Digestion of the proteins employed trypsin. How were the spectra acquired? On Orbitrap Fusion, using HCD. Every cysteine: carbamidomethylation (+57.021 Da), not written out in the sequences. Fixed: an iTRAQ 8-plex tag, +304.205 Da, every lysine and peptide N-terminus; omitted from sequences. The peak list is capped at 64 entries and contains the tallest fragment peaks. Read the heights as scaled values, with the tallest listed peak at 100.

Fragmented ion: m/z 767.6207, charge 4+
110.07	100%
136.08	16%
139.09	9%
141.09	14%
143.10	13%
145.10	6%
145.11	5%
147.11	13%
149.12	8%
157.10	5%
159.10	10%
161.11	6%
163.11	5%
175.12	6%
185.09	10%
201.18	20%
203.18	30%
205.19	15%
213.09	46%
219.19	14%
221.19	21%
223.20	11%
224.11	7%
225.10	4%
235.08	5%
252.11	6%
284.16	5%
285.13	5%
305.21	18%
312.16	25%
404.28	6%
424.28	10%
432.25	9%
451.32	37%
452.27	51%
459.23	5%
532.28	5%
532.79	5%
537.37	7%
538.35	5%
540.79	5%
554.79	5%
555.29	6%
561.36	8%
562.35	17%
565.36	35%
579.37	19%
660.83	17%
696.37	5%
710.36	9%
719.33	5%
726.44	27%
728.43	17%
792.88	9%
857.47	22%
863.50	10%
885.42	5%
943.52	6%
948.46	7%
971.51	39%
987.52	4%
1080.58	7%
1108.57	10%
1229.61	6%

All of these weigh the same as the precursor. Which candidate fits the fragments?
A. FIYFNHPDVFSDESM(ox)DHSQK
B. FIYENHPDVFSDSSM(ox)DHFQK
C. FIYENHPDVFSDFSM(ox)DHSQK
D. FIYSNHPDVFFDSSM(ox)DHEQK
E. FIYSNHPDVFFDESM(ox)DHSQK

Choose B, FIYENHPDVFSDSSM(ox)DHFQK. Matching the b and y ions to the spectrum gives 5 for A, 14 for B, 11 for C, 5 for D and 5 for E.

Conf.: very high
Matched peaks:
ion	m/z
y1	451.32
y2	579.37
y3	726.44
y4	863.50
y4 2+	432.25
b1	452.27
b2	565.36
b3	728.43
b4	857.47
b5	971.51
b6	1108.57
b6 2+	554.79
b8 2+	660.83
b9 2+	710.36
y2-H2O	561.36
y2-NH3	562.35
a1	424.28
a2	537.37
a5	943.52
a6	1080.58
int(PD-CO)	185.09
int(PD)	213.09
int(NH-CO)	224.11
int(NH)	252.11
int(HF)	285.13
int(PDV)	312.16
immonium H	110.07
immonium Y	136.08
b6 2+ isotope	555.29